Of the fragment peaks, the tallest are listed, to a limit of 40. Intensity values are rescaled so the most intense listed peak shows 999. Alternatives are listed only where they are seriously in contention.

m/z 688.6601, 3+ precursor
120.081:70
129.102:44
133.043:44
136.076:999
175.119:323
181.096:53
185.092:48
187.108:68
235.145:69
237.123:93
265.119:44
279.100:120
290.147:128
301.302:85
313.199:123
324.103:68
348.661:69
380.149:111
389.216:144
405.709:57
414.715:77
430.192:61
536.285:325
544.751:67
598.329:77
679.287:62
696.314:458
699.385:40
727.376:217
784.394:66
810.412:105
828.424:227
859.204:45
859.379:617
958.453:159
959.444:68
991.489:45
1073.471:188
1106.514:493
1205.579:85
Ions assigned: 120.081 [imm. F], 129.102 [a2], 133.043 [imm. C(cam)], 136.076 [imm. Y], 175.119 [y1], 185.092 [int. PS], 237.123 [int. TY-CO], 265.119 [int. TY], 279.100 [int. YD], 290.147 [y2], 313.199 [b3], 324.103 [int. YC[Carbamidomethyl]], 348.661 [y5^2], 380.149 [int. TYD], 389.216 [y3], 405.709 [b8-H2O^2], 414.715 [b8^2], 430.192 [y6^2], 536.285 [y4], 544.751 [b10-H2O^2], 598.329 [b6], 679.287 [y5-NH3], 696.314 [y5], 699.385 [a7], 727.376 [b7], 810.412 [b8-H2O], 828.424 [b8], 859.379 [y6], 958.453 [y7], 991.489 [b9], 1073.471 [y8], 1106.514 [b10], 1205.579 [b11]
Sequences that fit:
1) GVRPSTETYDVYC[Carbamidomethyl]FVDR, 0.99
Molecular formula: C90H134N24O30S | Calculated monoisotopic mass: 2062.9418 Da | Backbone bonds with an ion: 12 of 16 | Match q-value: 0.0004 | Protein: Aggrecan core protein (ACAN, P16112) | Location: 559-575 | Residues the ladder does not order: G1-R3, P4-T6

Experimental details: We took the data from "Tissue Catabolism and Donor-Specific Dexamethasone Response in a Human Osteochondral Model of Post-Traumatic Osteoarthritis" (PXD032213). Sample from Homo sapiens. Sample conditions: material: articular cartilage; clinical group: normal (Collins grade 0-1); treatment: no treatment; time: 21 days culture; medium: low-glucose phenol red-free DMEM. For digestion, trypsin was used. The instrument in this experiment was Q Exactive HF-X; ions were fragmented by HCD.